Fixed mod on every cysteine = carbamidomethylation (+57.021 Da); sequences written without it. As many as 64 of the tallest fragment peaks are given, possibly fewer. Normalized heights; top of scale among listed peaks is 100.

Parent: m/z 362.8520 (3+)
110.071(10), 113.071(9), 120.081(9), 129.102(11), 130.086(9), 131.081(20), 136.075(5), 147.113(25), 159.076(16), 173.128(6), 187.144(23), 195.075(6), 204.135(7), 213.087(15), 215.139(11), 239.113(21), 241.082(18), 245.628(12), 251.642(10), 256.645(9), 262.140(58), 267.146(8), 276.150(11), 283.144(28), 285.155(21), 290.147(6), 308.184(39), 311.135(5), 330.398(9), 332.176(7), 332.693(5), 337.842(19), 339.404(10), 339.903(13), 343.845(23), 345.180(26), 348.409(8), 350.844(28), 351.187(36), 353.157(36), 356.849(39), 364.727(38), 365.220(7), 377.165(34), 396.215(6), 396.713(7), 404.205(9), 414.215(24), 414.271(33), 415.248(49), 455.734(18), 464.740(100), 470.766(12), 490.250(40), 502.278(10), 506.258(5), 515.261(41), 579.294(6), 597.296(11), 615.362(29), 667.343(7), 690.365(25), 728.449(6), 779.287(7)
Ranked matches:
1. GTTHSLLDDK (99%)
Formula: C45H75N13O18 | Monoisotopic mass: 1085.5353 Da | Precursor mass error: -1.0 ppm | Intensity explained: 47% | Bonds covered: 8 of 9 | Order not shown by the fragments: S5-L6
What each peak is: 147.113: y1, 262.140: y2, 377.165: y3, 490.250: y4, 245.628: y4(2+), 690.365: y6, 414.215: y7(2+), 464.740: y8(2+), 515.261: y9(2+), 343.845: y9(3+), 159.076: b2, 597.296: b6, 129.102: y1-H2O, 130.086: y1-NH3, 455.734: y8-H2O(2+), 506.258: y9-H2O(2+), 579.294: b6-H2O, 290.147: b6-H2O(2+), 404.205: b8-H2O(2+), 131.081: a2, 356.849: parent-H2O(3+), 239.113: int TH, 110.071: immonium H

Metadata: Recorded for this sample: run type: standard. Precursor fragmentation: HCD. Origin: chemical peptide synthesis.